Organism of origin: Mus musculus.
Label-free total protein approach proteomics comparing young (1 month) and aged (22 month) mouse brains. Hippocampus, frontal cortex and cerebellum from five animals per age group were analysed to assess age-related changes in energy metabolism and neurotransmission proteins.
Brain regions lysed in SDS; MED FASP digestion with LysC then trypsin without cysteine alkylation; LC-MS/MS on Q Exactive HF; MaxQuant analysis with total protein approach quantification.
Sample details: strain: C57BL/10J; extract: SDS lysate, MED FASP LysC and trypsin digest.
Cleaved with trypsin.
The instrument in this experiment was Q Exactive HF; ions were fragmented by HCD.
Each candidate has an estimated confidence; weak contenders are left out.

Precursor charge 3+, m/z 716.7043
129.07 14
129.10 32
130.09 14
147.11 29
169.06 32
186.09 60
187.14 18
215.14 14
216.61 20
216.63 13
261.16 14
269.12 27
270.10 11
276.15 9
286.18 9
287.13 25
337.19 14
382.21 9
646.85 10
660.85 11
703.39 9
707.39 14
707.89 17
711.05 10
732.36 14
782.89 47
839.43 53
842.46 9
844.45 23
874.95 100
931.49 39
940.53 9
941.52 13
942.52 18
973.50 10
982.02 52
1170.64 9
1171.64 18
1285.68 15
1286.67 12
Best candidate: GQTLALTQQQRDLYQQEK [99%]
Formula: C91H150N28O32 | Calculated monoisotopic mass: 2147.0971 Da | Precursor mass error: -2.8 ppm | Bond coverage: 8 of 17 | Species: Mus musculus | Residues the ladder does not order: G1-Q2, Q8-Q16
Peak labels:
129.10,y1-H2O
130.09,y1-NH3
147.11,y1
169.06,b2-NH3
186.09,b2
187.14,internal TL-CO
215.14,internal TL
269.12,b3-H2O
270.10,b3-NH3
276.15,y2
286.18,internal TLA
287.13,b3
382.21,b4-H2O
732.36,y11(2+)
782.89,y12(2+)
839.43,y13(2+)
874.95,y14(2+)
931.49,y15(2+)
973.50,y16-NH3(2+)
982.02,y16(2+)